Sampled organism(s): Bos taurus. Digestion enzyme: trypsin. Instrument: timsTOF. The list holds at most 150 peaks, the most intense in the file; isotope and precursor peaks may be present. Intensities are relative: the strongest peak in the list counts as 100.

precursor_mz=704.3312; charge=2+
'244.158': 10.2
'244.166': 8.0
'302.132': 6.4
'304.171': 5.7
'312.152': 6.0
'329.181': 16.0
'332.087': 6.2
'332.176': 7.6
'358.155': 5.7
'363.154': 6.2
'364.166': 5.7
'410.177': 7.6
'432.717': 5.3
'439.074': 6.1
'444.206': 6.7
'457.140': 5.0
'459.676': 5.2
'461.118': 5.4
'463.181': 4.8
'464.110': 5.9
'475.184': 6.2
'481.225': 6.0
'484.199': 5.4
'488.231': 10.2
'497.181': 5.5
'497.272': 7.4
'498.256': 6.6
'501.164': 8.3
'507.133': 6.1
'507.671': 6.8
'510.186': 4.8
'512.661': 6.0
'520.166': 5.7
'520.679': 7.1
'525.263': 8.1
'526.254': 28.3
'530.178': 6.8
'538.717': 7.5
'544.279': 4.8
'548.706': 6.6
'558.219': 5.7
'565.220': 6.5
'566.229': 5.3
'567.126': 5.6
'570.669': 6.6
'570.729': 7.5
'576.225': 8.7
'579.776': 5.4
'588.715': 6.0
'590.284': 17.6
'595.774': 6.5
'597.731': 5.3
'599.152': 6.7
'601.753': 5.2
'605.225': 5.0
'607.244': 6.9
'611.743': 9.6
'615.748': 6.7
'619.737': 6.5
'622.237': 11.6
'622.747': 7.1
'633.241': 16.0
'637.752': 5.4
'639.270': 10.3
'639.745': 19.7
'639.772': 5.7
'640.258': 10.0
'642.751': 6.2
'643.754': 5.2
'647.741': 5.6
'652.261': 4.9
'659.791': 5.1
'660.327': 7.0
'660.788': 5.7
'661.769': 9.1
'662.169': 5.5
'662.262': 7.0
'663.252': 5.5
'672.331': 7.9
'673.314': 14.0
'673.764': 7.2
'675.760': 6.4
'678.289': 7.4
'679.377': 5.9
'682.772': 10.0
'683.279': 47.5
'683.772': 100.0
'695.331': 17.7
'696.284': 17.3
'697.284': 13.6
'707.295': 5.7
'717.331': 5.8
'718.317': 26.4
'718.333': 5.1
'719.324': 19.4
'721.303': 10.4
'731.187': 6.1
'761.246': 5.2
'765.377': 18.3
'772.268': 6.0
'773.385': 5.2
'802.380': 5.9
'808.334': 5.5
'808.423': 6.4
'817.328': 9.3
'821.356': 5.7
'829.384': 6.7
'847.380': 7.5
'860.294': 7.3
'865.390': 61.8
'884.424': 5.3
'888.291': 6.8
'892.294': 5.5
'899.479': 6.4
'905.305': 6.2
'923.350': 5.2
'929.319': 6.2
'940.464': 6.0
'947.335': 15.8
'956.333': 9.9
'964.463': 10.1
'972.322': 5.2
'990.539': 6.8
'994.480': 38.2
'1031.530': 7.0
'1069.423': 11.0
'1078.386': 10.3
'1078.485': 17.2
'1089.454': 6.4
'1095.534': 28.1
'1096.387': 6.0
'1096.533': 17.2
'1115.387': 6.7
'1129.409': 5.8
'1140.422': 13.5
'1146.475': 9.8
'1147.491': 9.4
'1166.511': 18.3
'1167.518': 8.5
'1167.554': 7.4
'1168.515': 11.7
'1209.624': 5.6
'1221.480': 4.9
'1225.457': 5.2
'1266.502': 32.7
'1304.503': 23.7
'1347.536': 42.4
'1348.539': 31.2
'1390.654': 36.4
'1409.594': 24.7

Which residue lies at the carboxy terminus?
K = lysine.

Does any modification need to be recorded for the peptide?
The answer is no.

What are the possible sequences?
QLSDVFETEDPK (confidence 0.99)

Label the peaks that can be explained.
244.166 y_2, 488.231 y_4, 718.317 y_6, 865.390 y_7, 964.463 y_8, 1166.511 y_10, 329.181 b_3, 444.206 b_4, 847.380 y_7-H2O, 312.152 b_3-NH3, 525.263 b_5-H2O, 526.254 b_5-NH3, 672.331 b_6-H2O, 673.314 b_6-NH3, 1146.475 b_10-H2O, 695.331 precursor-H2O++, 302.132 internal SDV, 719.324 y_6 M+1, 1167.518 y_10 M+1, 1168.515 y_10 M+2